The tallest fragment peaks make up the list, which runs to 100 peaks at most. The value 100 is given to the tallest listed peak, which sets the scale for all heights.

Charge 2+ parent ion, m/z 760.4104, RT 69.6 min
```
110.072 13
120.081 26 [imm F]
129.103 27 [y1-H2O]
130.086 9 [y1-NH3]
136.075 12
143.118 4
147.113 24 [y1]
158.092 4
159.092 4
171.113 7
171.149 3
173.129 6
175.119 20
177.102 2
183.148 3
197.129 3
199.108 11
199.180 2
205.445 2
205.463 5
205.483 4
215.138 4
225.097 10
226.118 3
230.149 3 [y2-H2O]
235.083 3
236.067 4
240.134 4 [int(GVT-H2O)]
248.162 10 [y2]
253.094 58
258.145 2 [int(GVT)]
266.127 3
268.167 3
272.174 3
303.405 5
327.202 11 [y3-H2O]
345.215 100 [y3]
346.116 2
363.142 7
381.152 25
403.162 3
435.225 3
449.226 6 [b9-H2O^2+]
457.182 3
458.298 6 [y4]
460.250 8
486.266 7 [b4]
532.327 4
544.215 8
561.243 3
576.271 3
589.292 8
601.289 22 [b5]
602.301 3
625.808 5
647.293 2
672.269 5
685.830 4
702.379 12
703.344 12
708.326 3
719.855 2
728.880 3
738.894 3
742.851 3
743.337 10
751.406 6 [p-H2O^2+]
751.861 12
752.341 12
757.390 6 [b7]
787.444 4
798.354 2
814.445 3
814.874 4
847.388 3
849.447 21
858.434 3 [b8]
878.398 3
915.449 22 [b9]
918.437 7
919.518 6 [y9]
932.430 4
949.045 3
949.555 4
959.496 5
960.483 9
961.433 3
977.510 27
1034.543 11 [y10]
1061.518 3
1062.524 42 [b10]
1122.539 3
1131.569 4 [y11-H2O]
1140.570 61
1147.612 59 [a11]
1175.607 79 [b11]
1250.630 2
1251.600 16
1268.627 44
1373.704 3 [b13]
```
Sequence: TRLDN(deam)GVTGFIPTK
Confidence: 0.98
Modified residues: deamidation on N5
Elemental formula: C67H110N18O22
Intensity explained: 46%
Bonds covered: 9 of 13
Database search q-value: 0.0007
From protein: Transcription elongation factor SPT6 (SUPT6H, Q7KZ85)
Residues: 1230-1243
Species: Homo sapiens
Precursor neutral mass: 1518.806 Da

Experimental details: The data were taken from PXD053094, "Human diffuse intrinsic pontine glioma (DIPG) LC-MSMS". The sample originates from Homo sapiens. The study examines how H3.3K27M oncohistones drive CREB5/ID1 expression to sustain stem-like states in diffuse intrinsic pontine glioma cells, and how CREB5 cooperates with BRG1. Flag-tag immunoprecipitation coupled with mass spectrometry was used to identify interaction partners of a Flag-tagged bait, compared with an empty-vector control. Sample details: material: anti-Flag immunoprecipitate from whole-cell lysate; extract: Flag affinity pull-down, SDS-PAGE gel bands. The proteins had been digested by trypsin. Fragmentation: HCD; instrument: Q Exactive HF.